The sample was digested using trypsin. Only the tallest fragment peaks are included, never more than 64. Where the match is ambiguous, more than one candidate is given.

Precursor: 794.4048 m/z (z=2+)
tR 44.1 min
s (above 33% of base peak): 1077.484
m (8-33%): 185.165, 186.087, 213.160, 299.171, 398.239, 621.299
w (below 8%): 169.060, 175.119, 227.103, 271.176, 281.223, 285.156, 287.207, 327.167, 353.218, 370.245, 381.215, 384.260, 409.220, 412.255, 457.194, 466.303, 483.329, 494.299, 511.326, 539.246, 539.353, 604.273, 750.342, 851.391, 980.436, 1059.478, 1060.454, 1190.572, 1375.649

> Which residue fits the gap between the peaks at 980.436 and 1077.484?
The separation is 97.048, consistent with proline (P) at residue mass 97.053.

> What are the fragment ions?
ion	m/z
y1	175.119
y3	409.220
y5	621.299
y6	750.342
y7	851.391
y8	980.436
y9	1077.484
y9++	539.246
y10	1190.572
y12	1375.649
b2	213.160
b4	398.239
b5	511.326
y5-NH3	604.273
y9-H2O	1059.478
y9-NH3	1060.454
b4-NH3	381.215
b5-NH3	494.299
a2	185.165
a4	370.245
a5	483.329
int(GQ)	186.087
int(PE)	227.103
int(IGQ)	299.171
int(IGQI)	412.255
int(PETE)	457.194

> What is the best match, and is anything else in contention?
VIGQIPETEPDYAR, 0.99